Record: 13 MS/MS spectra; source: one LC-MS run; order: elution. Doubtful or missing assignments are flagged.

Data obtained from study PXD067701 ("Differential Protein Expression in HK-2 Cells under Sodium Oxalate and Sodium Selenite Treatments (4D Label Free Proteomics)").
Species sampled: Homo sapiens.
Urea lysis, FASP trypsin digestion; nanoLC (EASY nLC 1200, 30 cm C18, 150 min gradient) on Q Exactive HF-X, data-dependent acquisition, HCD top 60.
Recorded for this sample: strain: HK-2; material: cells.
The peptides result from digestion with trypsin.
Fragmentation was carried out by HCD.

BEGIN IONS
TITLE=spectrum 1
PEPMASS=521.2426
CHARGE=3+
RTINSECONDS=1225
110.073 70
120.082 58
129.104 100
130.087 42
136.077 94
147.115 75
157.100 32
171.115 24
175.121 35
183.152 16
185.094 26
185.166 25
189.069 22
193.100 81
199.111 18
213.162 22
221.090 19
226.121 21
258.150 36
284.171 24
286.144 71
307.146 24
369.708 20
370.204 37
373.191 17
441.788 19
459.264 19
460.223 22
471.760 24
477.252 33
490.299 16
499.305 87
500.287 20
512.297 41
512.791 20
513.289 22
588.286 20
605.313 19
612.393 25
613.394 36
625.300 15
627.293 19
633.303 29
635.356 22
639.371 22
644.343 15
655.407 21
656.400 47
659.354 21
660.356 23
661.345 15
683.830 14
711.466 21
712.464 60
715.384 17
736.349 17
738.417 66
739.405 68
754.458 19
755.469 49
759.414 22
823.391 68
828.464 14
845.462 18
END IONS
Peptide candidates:
1. SPQFPNEEDSFHK	likely, 70%
2. other	long shot, 30%
Ions assigned:
y1	147.115
y2	284.171
y5	633.303
b2	185.094
b4	460.223
y1-H2O	129.104
y1-NH3	130.087
a2	157.100
imm(H)	110.073
imm(F)	120.082

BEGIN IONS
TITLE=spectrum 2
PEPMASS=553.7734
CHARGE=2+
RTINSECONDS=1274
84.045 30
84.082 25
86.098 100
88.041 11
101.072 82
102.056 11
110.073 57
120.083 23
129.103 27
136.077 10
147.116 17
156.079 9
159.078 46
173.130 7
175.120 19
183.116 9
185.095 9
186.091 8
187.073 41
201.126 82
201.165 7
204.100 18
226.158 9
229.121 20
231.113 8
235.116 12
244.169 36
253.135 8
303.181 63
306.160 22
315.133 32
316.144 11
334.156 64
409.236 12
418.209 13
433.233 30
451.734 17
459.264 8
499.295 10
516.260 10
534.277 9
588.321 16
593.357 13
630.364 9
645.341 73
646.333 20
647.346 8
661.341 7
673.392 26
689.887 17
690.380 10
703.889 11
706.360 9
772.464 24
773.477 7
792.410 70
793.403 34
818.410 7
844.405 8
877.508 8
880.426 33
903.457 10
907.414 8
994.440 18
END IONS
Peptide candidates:
1. DAQFGGIDQR	near certain, 99%
Ions assigned:
y1	175.120
y2	303.181
y3	418.209
y5	588.321
y6	645.341
y7	792.410
b2	187.073
b3	315.133
y8-H2O 2+	451.734
a1	88.041
a2	159.078
imm(Q-NH3)	84.045
imm(L/I)	86.098
imm(Q)	101.072
imm(F)	120.083

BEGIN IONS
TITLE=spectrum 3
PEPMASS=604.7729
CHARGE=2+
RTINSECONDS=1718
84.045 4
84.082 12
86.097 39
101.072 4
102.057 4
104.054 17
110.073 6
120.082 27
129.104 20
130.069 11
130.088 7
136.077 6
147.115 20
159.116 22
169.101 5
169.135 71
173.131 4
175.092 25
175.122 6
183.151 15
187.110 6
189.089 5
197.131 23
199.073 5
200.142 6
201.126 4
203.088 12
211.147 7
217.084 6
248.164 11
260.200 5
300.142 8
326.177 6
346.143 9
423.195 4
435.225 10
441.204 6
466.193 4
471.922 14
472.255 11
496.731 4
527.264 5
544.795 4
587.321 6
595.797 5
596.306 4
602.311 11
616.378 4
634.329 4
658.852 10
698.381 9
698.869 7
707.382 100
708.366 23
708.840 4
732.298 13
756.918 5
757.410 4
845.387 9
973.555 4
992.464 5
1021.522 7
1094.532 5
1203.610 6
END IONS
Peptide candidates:
1. DTFLEHMC[+57.0215]R	very likely, 85%
2. other	long shot, 15%
Ions assigned:
y1	175.122
y3	466.193
y5	732.298
y6	845.387
y6 2+	423.195
y7 2+	496.731
b2	217.084
b2-H2O	199.073
b3-H2O	346.143
a2	189.089
internal FLEH	527.264
imm(E-H2O)	84.045
imm(L/I)	86.097
imm(E)	102.057
imm(M)	104.054
imm(H)	110.073
imm(F)	120.082

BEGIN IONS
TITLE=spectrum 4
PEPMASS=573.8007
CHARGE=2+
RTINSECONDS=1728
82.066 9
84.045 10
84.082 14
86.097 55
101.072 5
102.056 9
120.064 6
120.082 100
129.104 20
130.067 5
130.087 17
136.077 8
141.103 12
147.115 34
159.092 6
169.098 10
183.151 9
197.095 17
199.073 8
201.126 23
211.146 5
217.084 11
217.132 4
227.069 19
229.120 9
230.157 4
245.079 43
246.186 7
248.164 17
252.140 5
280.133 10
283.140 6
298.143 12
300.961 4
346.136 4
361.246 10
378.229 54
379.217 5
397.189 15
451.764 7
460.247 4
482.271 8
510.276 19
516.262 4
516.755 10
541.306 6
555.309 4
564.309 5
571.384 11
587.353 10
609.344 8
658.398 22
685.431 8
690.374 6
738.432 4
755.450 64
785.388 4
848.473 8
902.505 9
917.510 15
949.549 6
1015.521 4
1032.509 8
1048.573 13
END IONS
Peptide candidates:
1. EDFPANNIVK	near certain, 99%
Ions assigned:
y1	147.115
y2	246.186
y5	587.353
y6	658.398
y7	755.450
y7 2+	378.229
y8 2+	451.764
b2	245.079
y1-H2O	129.104
y1-NH3	130.087
y7-NH3	738.432
b2-H2O	227.069
a1	102.056
a2	217.084
internal PA-CO	141.103
internal PA	169.098
internal PANN	397.189
internal PANNI	510.276
internal PANNIV	609.344
imm(E-H2O)	84.045
imm(K-NH3)	84.082
imm(L/I)	86.097
imm(F)	120.082

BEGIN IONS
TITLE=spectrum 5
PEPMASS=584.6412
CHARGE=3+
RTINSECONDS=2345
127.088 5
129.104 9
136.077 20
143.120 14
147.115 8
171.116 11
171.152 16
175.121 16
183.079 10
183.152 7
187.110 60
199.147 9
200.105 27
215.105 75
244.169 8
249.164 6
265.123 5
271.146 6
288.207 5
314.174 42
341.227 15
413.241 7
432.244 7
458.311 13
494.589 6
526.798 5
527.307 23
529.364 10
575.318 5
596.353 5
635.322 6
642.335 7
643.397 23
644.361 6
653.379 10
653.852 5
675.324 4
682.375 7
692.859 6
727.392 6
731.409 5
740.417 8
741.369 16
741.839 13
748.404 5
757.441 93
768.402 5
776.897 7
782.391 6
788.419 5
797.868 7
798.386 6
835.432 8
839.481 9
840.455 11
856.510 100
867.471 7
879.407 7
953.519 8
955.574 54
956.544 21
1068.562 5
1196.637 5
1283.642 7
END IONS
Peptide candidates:
1. AQAPTSGADLSAHLWAR	very likely, 90%
Ions assigned:
y1	175.121
y3	432.244
y5	682.375
y7	840.455
y8	953.519
y9	1068.562
y11	1196.637
y12	1283.642
y12 2+	642.335
y13 2+	692.859
y14 2+	741.369
y14 3+	494.589
y15 2+	776.897
b2	200.105
b3	271.146
y15-NH3 2+	768.402
b2-NH3	183.079

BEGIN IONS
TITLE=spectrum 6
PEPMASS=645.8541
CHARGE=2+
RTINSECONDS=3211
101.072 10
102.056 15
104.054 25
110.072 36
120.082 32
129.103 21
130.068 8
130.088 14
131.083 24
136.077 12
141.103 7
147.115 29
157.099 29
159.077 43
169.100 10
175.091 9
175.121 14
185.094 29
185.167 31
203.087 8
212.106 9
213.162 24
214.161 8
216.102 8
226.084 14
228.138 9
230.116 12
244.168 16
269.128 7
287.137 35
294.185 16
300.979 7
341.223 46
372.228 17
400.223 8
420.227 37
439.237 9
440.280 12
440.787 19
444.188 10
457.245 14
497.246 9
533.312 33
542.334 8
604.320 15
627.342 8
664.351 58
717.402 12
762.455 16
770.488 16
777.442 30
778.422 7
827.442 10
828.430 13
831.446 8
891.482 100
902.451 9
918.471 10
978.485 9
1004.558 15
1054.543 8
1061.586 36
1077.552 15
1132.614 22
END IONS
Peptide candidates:
1. SAAGINLMIGSTR	near certain, 99%
Ions assigned:
y1	175.121
y4	420.227
y5	533.312
y6	664.351
y7	777.442
y8	891.482
y9	1004.558
y10	1061.586
y11	1132.614
b2	159.077
b3	230.116
b4	287.137
b5	400.223
b7	627.342
b3-H2O	212.106
b4-H2O	269.128
b6-NH3	497.246
a2	131.083
a5	372.228
internal IN	228.138
internal INL	341.223
imm(M)	104.054

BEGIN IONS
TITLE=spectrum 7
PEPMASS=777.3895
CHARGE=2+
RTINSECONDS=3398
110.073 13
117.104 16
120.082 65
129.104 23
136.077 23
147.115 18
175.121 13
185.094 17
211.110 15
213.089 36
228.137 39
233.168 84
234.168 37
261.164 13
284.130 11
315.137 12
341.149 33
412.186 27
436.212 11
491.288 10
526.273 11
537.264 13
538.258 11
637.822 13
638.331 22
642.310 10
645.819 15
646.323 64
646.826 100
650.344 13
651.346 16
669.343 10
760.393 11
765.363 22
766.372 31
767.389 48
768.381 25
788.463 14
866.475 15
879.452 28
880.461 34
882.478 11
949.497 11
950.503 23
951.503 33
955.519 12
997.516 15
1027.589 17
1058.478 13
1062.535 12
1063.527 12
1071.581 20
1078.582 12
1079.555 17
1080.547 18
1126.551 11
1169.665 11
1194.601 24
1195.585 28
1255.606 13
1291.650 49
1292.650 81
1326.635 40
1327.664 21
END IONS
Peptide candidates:
1. VQAEEMVEFSSGLK	near certain, 98%
Ions assigned:
y1	147.115
y5	491.288
y8	866.475
y9	997.516
y10	1126.551
y11	1255.606
y12	1326.635
b2	228.137
y1-H2O	129.104
b2-NH3	211.110
prec-H2O 2+	768.381
imm(F)	120.082

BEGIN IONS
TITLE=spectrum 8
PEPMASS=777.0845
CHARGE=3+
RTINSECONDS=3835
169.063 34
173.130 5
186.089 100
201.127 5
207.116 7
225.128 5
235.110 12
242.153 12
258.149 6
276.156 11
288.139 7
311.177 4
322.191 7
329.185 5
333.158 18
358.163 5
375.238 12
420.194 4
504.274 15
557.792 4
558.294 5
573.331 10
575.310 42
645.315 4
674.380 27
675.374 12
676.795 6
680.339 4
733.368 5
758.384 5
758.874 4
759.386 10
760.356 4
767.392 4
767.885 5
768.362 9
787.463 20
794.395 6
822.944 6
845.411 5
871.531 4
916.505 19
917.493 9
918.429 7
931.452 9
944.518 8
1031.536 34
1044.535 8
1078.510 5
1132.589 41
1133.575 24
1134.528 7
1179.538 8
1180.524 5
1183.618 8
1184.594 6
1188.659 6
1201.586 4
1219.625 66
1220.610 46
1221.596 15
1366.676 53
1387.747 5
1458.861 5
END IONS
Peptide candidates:
1. LQSINEWAAQTTDGKLPEVTK	very likely, 85%
2. other	long shot, 15%
Ions assigned:
y5	573.331
y8	871.531
y11	1188.659
y13	1387.747
y15 2+	822.944
y19 2+	1044.535
b2	242.153
b3	329.185
b2-NH3	225.128
b3-H2O	311.177

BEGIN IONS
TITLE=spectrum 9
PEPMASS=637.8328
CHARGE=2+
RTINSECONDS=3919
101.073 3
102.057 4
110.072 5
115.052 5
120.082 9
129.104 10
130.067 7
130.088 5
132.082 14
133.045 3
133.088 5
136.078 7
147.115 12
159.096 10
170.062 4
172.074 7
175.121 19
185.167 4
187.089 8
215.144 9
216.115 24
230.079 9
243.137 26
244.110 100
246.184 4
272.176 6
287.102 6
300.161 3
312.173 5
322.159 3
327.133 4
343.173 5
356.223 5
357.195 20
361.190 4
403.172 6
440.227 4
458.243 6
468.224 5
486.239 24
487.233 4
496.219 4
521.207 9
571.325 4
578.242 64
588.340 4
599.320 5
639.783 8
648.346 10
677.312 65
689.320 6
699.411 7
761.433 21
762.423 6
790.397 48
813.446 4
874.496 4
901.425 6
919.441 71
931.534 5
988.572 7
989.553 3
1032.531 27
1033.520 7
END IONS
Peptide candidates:
1. GGGDGGILC[+57.0215]EIVK	very likely, 90%
Ions assigned:
y1	147.115
y2	246.184
y5	648.346
y6	761.433
y8	931.534
y9	988.572
b2	115.052
b3	172.074
b4	287.102
y1-H2O	129.104
y1-NH3	130.088
b7-H2O	496.219
imm(E)	102.057
imm(C(cam))	133.045

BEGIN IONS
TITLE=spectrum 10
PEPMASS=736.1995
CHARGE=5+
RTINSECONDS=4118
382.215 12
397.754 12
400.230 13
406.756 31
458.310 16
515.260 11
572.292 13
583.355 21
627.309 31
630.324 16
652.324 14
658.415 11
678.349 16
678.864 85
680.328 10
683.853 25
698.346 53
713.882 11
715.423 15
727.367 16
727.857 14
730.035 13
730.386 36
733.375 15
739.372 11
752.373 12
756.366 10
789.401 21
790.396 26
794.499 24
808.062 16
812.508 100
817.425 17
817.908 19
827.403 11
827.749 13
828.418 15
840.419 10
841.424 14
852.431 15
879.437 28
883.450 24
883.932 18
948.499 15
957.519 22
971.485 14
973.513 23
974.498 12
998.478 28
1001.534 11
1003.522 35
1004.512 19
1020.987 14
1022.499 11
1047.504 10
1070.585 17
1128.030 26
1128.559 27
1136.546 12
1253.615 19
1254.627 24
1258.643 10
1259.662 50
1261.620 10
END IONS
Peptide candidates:
1. LTPIGDKYDPHEHELIC[+57.0215]HVPAGVGVQPGTVALVR as its M+2 isotope	toss-up, 60%
2. other	toss-up, 40%
Ions assigned:
y4	458.310
y6	658.415
y8	812.508
y8 2+	406.756
b9	1003.522
b13 2+	752.373
b19 2+	1128.030
b22 3+	827.403
b24 3+	879.437
y8-H2O	794.499
y8-H2O 2+	397.754

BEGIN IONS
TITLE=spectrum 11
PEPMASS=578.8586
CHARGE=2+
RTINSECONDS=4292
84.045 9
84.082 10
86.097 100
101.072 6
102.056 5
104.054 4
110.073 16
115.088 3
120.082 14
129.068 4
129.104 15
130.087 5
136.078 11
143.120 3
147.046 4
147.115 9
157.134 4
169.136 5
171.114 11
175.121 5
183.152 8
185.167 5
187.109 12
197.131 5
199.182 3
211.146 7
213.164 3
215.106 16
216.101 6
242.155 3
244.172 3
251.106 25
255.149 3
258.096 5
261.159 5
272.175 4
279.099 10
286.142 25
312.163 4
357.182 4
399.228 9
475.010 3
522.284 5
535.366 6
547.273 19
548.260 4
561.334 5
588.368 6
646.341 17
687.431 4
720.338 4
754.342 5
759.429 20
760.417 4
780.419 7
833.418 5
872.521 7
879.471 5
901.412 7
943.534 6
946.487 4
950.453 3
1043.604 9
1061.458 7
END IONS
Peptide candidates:
1. IGADLVLQISK	likely, 80%
2. other	long shot, 20%
Ions assigned:
y1	147.115
y5	588.368
y6	687.431
y10	1043.604
b2	171.114
b4	357.182
y1-H2O	129.104
y1-NH3	130.087
a2	143.120
internal ADLV	399.228
imm(Q-NH3)	84.045
imm(K-NH3)	84.082
imm(L/I)	86.097
imm(Q)	101.072

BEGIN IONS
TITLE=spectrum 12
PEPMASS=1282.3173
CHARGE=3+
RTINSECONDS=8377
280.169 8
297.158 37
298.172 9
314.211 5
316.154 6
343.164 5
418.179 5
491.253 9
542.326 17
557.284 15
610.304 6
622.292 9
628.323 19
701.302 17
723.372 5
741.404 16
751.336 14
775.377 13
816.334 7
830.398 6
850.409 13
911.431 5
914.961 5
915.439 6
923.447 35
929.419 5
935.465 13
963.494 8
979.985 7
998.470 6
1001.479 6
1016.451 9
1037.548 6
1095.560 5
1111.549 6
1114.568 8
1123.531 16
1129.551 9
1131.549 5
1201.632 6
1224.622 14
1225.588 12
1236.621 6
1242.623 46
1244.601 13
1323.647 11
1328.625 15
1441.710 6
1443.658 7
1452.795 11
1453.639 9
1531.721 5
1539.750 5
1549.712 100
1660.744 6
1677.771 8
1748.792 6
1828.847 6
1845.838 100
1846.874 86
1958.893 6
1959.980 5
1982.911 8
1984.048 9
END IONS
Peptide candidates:
1. IISLDPSDC[+57.0215]LQPLSM[+15.9949]QALPAQPESLC[+57.0215]IVEMGGTEK as its M+1 isotope	likely, 75%
2. IISLDPSDC[+57.0215]LQPLSM[+15.9949]QALPAQ[+0.9840]PESLC[+57.0215]IVEMGGTEK	long shot, 5%
3. other	long shot, 20%
The extra dalton could be deamidation or an isotope peak.
Ions assigned, taking the likeliest candidate:
y5	491.253
y6	622.292
y7	751.336
y8	850.409
y9	963.494
y10	1123.531
y11	1236.621
y12	1323.647
y14	1549.712
y14 2+	775.377
y15	1677.771
y17 2+	923.447
y18 2+	979.985
b3	314.211
b5	542.326
b9	1001.479
b10	1114.568
b11	1242.623
y11-NH3 2+	610.304
y14-H2O	1531.721
y15-NH3	1660.744
y15-H2O 2+	830.398
y17-NH3	1828.847
y23-NH3 2+	1244.601
b11-H2O	1224.622
b11-NH3	1225.588
internal PAQ	297.158
internal SLD	316.154
internal PSDC[+57.0215]LQ	701.302

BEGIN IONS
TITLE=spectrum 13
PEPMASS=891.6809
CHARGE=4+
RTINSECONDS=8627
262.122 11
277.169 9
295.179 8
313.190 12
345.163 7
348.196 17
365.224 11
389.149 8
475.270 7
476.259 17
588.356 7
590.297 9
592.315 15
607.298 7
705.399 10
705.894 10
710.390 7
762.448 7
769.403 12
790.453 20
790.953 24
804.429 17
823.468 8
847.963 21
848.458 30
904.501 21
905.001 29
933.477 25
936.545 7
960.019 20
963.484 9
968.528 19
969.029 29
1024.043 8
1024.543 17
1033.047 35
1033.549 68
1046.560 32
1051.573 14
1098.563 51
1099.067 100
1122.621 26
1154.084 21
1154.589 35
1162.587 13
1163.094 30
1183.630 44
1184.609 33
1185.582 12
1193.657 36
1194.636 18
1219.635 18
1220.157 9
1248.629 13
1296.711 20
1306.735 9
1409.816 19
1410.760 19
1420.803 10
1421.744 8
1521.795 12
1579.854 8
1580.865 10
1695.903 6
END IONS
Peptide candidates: not identified